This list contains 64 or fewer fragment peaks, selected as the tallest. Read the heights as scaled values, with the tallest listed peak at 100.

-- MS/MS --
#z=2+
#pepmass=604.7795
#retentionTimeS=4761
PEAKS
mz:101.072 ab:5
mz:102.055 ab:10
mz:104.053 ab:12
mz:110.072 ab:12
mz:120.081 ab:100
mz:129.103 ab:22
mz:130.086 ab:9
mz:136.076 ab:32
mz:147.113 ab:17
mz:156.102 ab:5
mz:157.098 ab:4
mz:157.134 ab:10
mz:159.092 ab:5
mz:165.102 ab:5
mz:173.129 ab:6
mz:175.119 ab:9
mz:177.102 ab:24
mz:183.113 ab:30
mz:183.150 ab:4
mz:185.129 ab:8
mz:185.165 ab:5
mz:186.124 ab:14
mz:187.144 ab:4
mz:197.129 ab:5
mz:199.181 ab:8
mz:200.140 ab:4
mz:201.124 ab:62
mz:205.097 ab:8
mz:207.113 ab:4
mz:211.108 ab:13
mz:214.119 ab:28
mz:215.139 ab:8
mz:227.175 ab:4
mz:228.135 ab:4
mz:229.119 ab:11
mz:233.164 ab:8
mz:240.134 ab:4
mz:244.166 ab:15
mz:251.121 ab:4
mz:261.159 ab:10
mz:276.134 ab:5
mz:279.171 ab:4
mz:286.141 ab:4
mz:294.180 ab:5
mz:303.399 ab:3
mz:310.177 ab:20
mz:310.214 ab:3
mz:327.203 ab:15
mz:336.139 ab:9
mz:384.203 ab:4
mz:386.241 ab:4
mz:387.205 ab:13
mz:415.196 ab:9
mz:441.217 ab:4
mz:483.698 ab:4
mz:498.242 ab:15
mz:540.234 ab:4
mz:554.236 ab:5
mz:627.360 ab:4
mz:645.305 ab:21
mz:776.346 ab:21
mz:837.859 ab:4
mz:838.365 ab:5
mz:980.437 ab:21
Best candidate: EVGFMFGMYK
Posterior probability: 99%
Modified residues: none
Elemental formula: C57H81N11O14S2
Theoretical neutral mass: 1207.5406 Da
Precursor mass error: +3.2 ppm
Cleavages seen: 8 of 9
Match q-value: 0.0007
Observed mass: 1207.544 Da
Peak identities: a1 (102.055), imm(M) (104.053), imm(F) (120.081), y1-H2O (129.103), y1-NH3 (130.086), imm(Y) (136.076), y1 (147.113), internal-VG (157.098), internal-GF-CO (177.102), a2 (201.124), internal-GF (205.097), b2-H2O (211.108), b2 (229.119), b3 (286.141), y2 (310.177), internal-GFM (336.139), b4-H2O (415.196), y3 (441.217), y4 (498.242), y5 (645.305), y6 (776.346), y8 (980.437)

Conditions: Proteins were proteolysed with trypsin. How were the ions fragmented? By HCD.